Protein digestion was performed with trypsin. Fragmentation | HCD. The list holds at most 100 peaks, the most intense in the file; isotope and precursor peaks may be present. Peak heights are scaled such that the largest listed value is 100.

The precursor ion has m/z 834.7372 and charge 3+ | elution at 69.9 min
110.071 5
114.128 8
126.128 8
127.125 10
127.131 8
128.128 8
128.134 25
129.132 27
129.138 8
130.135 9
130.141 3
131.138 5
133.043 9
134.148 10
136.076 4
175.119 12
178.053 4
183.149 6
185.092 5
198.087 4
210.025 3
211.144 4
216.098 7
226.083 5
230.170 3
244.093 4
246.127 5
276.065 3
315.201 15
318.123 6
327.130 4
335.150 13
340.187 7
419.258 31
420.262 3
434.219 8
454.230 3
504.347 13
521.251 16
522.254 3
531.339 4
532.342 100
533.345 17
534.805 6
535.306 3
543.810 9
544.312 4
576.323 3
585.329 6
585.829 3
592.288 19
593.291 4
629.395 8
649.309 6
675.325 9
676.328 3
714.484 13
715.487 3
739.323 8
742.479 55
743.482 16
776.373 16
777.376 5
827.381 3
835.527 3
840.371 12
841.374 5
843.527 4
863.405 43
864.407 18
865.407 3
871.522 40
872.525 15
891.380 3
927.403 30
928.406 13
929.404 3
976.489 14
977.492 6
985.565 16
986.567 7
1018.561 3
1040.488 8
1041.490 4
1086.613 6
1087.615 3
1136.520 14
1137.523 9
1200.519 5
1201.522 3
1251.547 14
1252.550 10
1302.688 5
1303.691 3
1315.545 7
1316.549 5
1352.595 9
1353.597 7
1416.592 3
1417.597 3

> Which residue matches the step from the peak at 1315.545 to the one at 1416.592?
Gap: 101.047 | Match: threonine (T) | Residue mass: 101.048

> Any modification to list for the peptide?
Yes. Reportable: a TMTpro tag on the N-terminus, carbamidomethylation on C10, oxidation on M14 and carbamidomethylation on C18.

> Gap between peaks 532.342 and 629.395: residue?
Here the gap is 97.053, a match for proline (P) with its residue mass of 97.053.

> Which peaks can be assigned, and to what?
175.12: y1
335.15: y2
434.22: y3
521.25: y4
592.29: y5
739.32: y6
840.37: y7
927.40: y8
1040.49: y9
1200.52: y10
1315.55: y11
1416.59: y12
419.26: b1
532.34: b2
629.40: b3
742.48: b4
871.52: b5
985.57: b6
1086.61: b7
1302.69: b9
318.12: y2-NH3
675.33: y6-CH4SO
776.37: y7-CH4SO
863.41: y8-CH4SO
976.49: y9-CH4SO
1136.52: y10-CH4SO
1251.55: y11-CH4SO
1352.60: y12-CH4SO
504.35: a2
714.48: a4
843.53: a5
183.15: int(LP-CO)
198.09: int(NT-H2O)
211.14: int(LP)
216.10: int(NT)
226.08: int(EN-H2O)
244.09: int(EN)
276.07: int(DC(cam))
340.19: int(PIE)
454.23: int(PIEN)
133.04: C(cam) immonium
126.13: reporter ion
127.13: reporter ion
127.13: reporter ion
128.13: reporter ion
128.13: reporter ion
129.13: reporter ion
129.14: reporter ion
130.14: reporter ion
130.14: reporter ion
131.14: reporter ion
134.15: reporter ion
420.26: b1 M+1
522.25: y4 M+1
533.35: b2 M+1
593.29: y5 M+1
676.33: y6-CH4SO M+1
715.49: a4 M+1
743.48: b4 M+1
777.38: y7-CH4SO M+1
841.37: y7 M+1
864.41: y8-CH4SO M+1
865.41: y8-CH4SO M+2
872.53: b5 M+1
928.41: y8 M+1
929.40: y8 M+2
977.49: y9-CH4SO M+1
986.57: b6 M+1
1041.49: y9 M+1
1087.62: b7 M+1
1137.52: y10-CH4SO M+1
1201.52: y10 M+1
1252.55: y11-CH4SO M+1
1303.69: b9 M+1
1316.55: y11 M+1
1353.60: y12-CH4SO M+1
1417.60: y12 M+1

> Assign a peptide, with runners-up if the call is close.
(tmtpro)-NLPIENTTDC(cam)LSTM(ox)ASVC(cam)R
Chance of being right: 99%

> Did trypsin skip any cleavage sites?
None.

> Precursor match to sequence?
Theory gives m/z 834.7368; the error is then +0.5 ppm.

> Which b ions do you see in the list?
b1, b2, b3, b4, b5, b6, b7 and b9.

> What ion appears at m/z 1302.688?
mz=1302.688; ion=b9; description=the first 9 residues (NLPIENTTD), charge 1+